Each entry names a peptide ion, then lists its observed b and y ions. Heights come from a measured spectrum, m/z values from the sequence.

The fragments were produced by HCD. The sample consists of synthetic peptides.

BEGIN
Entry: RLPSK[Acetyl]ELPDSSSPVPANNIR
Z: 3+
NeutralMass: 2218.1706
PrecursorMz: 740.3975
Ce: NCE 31
#Peak m/z	I	Ion
175.119	4.00	y1
270.192	5.00	b2
342.693	35.01	y6(2+)
377.216	6.00	b6(2+)
433.758	4.00	b7(2+)
440.754	1.00	y8(2+)
482.285	1.00	b8(2+)
516.289	4.00	y4
583.314	3.00	b10(2+)
587.326	7.00	y5
624.383	5.00	b5
626.830	3.00	b11(2+)
684.379	100.00	y6
753.425	33.01	b6
768.407	1.00	b14(2+)
783.447	7.00	y7
866.509	68.99	b7
880.500	87.99	y8
967.532	13.00	y9
1054.564	8.00	y10
1078.589	15.00	b9
1141.596	3.00	y11
1165.621	6.00	b10
1252.653	6.00	b11
1256.623	3.00	y12
1339.685	16.00	b12
1353.676	8.00	y13
1535.806	3.00	b14
END

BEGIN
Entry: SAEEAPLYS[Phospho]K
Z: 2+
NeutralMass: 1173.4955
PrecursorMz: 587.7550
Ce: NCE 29
#Peak m/z	I	Ion
147.113	14.00	y1
159.076	95.02	b2
288.119	45.00	b3
314.111	14.00	y2
344.159	9.00	y5(2+)
379.678	4.00	y6(2+)
417.162	23.00	b4
477.174	8.00	y3
488.199	7.00	b5
590.259	4.00	y4
687.311	100.00	y5
758.348	52.98	y6
887.391	22.00	y7
1016.434	16.00	y8
END

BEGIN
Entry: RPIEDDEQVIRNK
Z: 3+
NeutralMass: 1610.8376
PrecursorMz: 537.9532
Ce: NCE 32
#Peak m/z	I	Ion
147.113	7.55	y1
254.161	9.44	b2
261.156	5.66	y2
265.674	7.55	y4(2+)
315.208	11.32	y5(2+)
363.674	7.55	b6(2+)
367.245	22.64	b3
379.238	9.44	y6(2+)
417.257	24.52	y3
428.196	18.87	b7(2+)
443.759	15.10	y7(2+)
492.225	9.44	b8(2+)
496.288	20.75	b4
530.341	84.91	y4
541.759	3.78	b9(2+)
558.786	1.89	y9(2+)
611.315	32.08	b5
629.409	71.68	y5
676.352	9.44	b11(2+)
726.342	100.00	b6
728.376	9.44	y12(2+)
733.373	15.10	b12(2+)
757.468	26.42	y6
855.384	52.83	b7
886.510	3.78	y7
983.443	35.84	b8
1082.511	7.55	b9
END

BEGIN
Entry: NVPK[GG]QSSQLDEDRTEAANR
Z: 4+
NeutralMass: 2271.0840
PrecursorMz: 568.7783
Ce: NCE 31
#Peak m/z	I	Ion
214.119	7.00	b2
409.217	2.00	y7(2+)
466.731	2.00	y8(2+)
531.252	4.00	y9(2+)
560.279	1.00	y5
588.766	7.00	y10(2+)
645.308	7.00	y11(2+)
654.647	2.00	y16(3+)
686.998	100.00	y17(3+)
709.337	3.00	y12(2+)
752.853	2.00	y13(2+)
796.369	5.00	y14(2+)
860.398	6.00	y15(2+)
981.467	2.00	y16(2+)
END

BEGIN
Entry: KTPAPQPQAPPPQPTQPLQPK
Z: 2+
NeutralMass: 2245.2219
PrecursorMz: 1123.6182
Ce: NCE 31
#Peak m/z	I	Ion
244.166	29.00	y2
372.224	5.00	y3
398.240	6.00	b4
582.361	52.98	y5
623.351	18.01	b6
664.372	7.00	y12(2+)
812.446	22.00	y15(2+)
832.941	15.00	b16(2+)
848.462	7.00	b8
908.520	24.00	y8
919.500	81.98	b9
925.002	35.01	y17(2+)
1002.039	32.01	b19(2+)
1009.047	54.98	y19(2+)
1230.684	14.00	y11
1327.737	100.00	y12
1338.716	30.00	b13
1398.774	6.00	y13
1623.885	23.00	y15
1664.875	7.00	b16
END

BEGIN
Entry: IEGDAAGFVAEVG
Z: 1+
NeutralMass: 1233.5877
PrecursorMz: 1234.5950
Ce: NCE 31
#Peak m/z	I	Ion
175.108	7.00	y2
243.134	27.00	b2
300.155	54.98	b3
415.182	45.00	b4
474.256	8.00	y5
486.219	37.01	b5
557.257	40.99	b6
614.278	50.98	b7
761.346	100.00	b8
860.415	54.98	b9
931.452	31.01	b10
1060.495	23.00	b11
1159.563	4.00	b12
END

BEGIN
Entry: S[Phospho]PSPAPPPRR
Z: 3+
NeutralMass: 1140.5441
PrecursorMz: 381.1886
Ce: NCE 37
#Peak m/z	I	Ion
175.119	41.99	y1
214.640	4.00	y3(2+)
263.166	36.01	y4(2+)
265.058	7.00	b2
311.693	100.00	y5(2+)
347.211	27.00	y6(2+)
395.738	26.00	y7(2+)
428.273	14.00	y3
439.254	7.00	y8(2+)
525.326	33.01	y4
622.378	28.00	y5
693.415	5.00	y6
END

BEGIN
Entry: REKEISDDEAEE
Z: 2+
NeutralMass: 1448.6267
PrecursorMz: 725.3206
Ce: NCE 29
#Peak m/z	I	Ion
148.060	28.56	y1
277.103	23.80	y2
348.140	19.04	y3
487.233	42.85	b8(2+)
543.289	19.04	b4
551.754	52.39	b9(2+)
587.273	80.96	b10(2+)
651.794	100.00	b11(2+)
656.373	38.09	b5
858.432	33.33	b7
973.458	33.33	b8
1102.501	71.44	b9
1173.538	71.44	b10
END

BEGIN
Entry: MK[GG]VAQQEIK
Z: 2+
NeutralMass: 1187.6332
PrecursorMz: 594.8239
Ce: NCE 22
#Peak m/z	I	Ion
147.113	18.01	y1
260.197	10.00	y2
374.186	40.99	b2
389.239	5.00	y3
473.254	28.00	b3
517.298	6.00	y4
529.304	22.00	y8(2+)
544.291	9.00	b4
645.357	14.00	y5
672.350	6.00	b5
716.394	56.98	y6
800.408	4.00	b6
815.462	100.00	y7
929.451	20.00	b7
1042.535	23.00	b8
1057.600	6.00	y8
END

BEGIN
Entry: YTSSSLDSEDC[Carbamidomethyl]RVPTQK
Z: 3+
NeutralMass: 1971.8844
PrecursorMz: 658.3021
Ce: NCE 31
#Peak m/z	I	Ion
147.113	7.00	y1
265.118	25.00	b2
275.171	5.00	y2
444.740	9.00	y7(2+)
473.272	23.00	y4
502.253	2.00	y8(2+)
572.340	3.00	y5
610.290	18.01	y10(2+)
667.804	20.00	y11(2+)
724.346	17.00	y12(2+)
728.441	2.00	y6
767.862	25.00	y13(2+)
811.378	25.00	y14(2+)
854.894	100.00	y15(2+)
888.472	14.00	y7
905.418	30.00	y16(2+)
1003.499	6.00	y8
1132.542	3.00	y9
1219.574	7.00	y10
1334.600	8.00	y11
END

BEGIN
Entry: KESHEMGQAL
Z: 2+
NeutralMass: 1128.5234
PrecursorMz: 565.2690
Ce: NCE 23
#Peak m/z	I	Ion
132.102	6.00	y1
203.139	13.00	y2
388.219	4.00	y4
464.203	43.99	b8(2+)
482.236	7.00	b4
499.722	100.00	b9(2+)
519.260	5.00	y5
611.278	8.00	b5
648.302	4.00	y6
742.319	8.00	b6
799.340	6.00	b7
872.393	5.00	y8
927.399	18.01	b8
998.436	10.00	b9
1001.436	5.00	y9
END

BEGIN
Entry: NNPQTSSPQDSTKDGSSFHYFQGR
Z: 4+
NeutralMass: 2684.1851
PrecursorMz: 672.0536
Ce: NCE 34
#Peak m/z	I	Ion
175.119	23.00	y1
229.093	38.99	b2
232.140	14.00	y2
326.146	8.00	b3
360.199	21.00	y3
404.198	31.01	y6(2+)
454.204	6.00	b4
507.267	49.00	y4
539.587	9.00	y14(3+)
577.929	9.00	y15(3+)
593.275	30.00	y10(2+)
620.615	11.00	y16(3+)
642.284	7.00	b6
650.789	22.00	y11(2+)
652.966	87.01	y17(3+)
670.331	100.00	y5
681.977	22.00	y18(3+)
710.987	11.00	y19(3+)
714.836	22.00	y12(2+)
744.670	14.00	y20(3+)
765.360	18.01	y13(2+)
776.005	9.00	b21(3+)
787.356	8.00	y21(3+)
807.390	36.01	y6
808.876	30.00	y14(2+)
866.374	43.99	b17(2+)
930.419	21.00	y16(2+)
954.458	16.00	y7
978.945	50.98	y17(2+)
1022.461	18.99	y18(2+)
1041.490	16.00	y8
1065.977	15.00	y19(2+)
1116.501	16.00	y20(2+)
1128.522	8.00	y9
1185.544	26.00	y10
1300.571	25.00	y11
END

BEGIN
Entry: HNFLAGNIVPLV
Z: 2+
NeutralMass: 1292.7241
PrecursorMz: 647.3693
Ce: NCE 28
#Peak m/z	I	Ion
231.170	6.00	y2
252.109	2.00	b2
328.223	100.00	y3
377.685	3.00	b7(2+)
399.178	2.00	b3
427.292	4.00	y4
434.227	9.00	b8(2+)
483.761	6.00	b9(2+)
512.262	3.00	b4
532.288	2.00	b10(2+)
583.299	4.00	b5
640.320	1.00	b6
754.363	12.00	b7
867.447	25.00	b8
966.516	75.98	b9
END